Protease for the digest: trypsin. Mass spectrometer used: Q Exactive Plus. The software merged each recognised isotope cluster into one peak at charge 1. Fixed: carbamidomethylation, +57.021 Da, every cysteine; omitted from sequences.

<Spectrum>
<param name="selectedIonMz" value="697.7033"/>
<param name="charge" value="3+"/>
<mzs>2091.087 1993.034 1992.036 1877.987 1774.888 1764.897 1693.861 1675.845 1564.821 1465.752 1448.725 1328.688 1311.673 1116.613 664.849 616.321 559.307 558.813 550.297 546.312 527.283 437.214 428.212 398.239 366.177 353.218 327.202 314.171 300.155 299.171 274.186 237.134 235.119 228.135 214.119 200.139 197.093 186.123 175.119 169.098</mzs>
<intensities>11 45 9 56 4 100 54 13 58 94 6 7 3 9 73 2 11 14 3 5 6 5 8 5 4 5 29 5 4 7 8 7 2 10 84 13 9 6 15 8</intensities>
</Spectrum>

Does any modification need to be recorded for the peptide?
No, none.

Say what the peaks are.
1764.897 = y_16; 1465.752 = y_13; 214.119 = b_2; 664.849 = y_12++; 1564.821 = y_14; 1877.987 = y_17; 1693.861 = y_15; 327.202 = b_3; 175.119 = y_1; 558.813 = y_10++; 200.139 = int(NL-CO); 1675.845 = y_15-H2O; 2091.087 = precursor; 228.135 = int(NL); 197.093 = b_2-NH3; 1116.613 = y_10; 1992.036 = y_18; 428.212 = int(NLAE); 1328.688 = y_12; 237.134 = int(VH); 299.171 = int(NLA); 527.283 = b_5; 186.123 = a_2; 1448.725 = y_13-NH3; 437.214 = int(AEVH); 398.239 = b_4; 546.312 = y_4; 314.171 = int(LAE); 300.155 = int(AEV); 366.177 = int(EVH); 550.297 = y_10-NH3++; 1311.673 = y_12-NH3; 616.321 = y_11++; 235.119 = int(HP)

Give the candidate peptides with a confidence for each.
{"VNLAEVHPDAIASVESQRR": "secure"}

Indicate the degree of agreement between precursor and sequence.
The error is +0.6 ppm relative to the theoretical m/z of 697.7029.

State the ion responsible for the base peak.
m/z 1764.897: y_16, the last 16 residues (AEVHPDAIASVESQRR), charge 1+.